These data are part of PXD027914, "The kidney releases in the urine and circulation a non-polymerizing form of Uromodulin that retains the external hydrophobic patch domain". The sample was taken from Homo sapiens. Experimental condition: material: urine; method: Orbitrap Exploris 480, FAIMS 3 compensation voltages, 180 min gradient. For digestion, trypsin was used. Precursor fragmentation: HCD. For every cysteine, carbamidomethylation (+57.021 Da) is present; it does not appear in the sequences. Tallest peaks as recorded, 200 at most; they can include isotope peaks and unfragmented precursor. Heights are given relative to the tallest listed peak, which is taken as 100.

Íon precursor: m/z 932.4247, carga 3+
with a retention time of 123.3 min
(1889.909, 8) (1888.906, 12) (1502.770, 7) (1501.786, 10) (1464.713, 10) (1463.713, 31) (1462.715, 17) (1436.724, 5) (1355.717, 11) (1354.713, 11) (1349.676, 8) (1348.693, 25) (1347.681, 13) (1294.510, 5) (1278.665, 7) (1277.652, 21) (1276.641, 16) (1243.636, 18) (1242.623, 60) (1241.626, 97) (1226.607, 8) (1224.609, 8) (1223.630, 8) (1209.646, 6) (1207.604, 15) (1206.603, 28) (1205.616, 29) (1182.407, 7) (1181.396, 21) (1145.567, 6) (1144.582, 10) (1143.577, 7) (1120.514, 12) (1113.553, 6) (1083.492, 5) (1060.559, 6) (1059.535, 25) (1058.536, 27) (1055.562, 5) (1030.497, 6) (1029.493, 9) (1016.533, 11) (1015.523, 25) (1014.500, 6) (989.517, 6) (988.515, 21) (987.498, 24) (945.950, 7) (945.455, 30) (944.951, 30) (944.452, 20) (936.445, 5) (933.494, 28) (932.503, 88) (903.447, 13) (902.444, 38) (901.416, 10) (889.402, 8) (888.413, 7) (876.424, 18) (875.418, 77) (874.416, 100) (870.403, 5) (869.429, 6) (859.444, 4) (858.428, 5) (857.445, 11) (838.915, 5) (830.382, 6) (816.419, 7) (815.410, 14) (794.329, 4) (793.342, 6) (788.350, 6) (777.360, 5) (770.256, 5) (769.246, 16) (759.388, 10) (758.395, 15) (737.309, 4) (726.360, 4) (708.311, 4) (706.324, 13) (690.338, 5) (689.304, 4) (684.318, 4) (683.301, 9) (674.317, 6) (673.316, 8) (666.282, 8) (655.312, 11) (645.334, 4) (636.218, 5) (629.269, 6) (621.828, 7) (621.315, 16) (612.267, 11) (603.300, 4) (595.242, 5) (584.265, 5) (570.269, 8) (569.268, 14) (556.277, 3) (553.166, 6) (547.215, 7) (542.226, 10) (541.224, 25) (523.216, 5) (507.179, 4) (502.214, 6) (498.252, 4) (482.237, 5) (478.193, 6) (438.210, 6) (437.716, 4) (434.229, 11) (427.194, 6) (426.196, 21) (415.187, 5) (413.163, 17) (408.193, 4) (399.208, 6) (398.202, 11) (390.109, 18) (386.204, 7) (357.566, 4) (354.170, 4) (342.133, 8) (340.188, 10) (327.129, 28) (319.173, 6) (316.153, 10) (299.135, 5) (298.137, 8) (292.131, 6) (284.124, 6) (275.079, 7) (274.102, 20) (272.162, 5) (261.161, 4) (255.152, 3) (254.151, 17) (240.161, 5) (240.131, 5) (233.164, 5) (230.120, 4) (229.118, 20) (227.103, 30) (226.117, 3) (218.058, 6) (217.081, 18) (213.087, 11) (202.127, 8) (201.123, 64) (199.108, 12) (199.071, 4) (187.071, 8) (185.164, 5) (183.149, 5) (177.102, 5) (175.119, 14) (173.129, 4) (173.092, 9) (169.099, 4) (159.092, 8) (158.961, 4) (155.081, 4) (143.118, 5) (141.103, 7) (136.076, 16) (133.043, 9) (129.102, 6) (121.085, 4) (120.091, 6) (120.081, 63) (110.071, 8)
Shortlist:
- CGGN[+0.9840]YTDPEGELFLPELSGPFTHTR (0.98)
Formula: C123H179N31O42S
Calculated mass: 2794.2545 Da
Mass error: -0.8 ppm
Matched intensity: 28%
Cleavages seen: 15 of 24
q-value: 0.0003
Protein match: Cubilin (CUBN, O60494)
Protein's organism: Homo sapiens
Neutral mass: 2794.252 Da
Ion assignments: 110.071: imm. H, 120.081: imm. F, 121.085: imm. F 13C, 133.043: a1, 136.076: imm. Y, 175.119: y1, 218.058: b2, 275.079: b3, 284.124: int(PEG), 340.188: int(LPE), 390.109: b4, 413.163: int(PEGE), 553.166: b5, 621.315: y11++, 636.218: b6-H2O, 673.316: int(PEGELF), 674.317: int(PEGELF) 13C, 758.395: y6, 769.246: b7, 770.256: b7 13C, 815.410: y7, 816.419: y7 13C, 902.444: y8, 903.447: y8 13C, 1015.523: y9, 1016.533: y9 13C, 1113.553: y20-NH3++, 1144.582: y10, 1181.396: b11, 1182.407: b11 13C, 1223.630: y11-H2O, 1224.609: y11-NH3, 1241.626: y11, 1242.623: y11 13C, 1243.636: y11 13C2, 1294.510: b12, 1354.713: y12, 1355.717: y12 13C, 1501.786: y13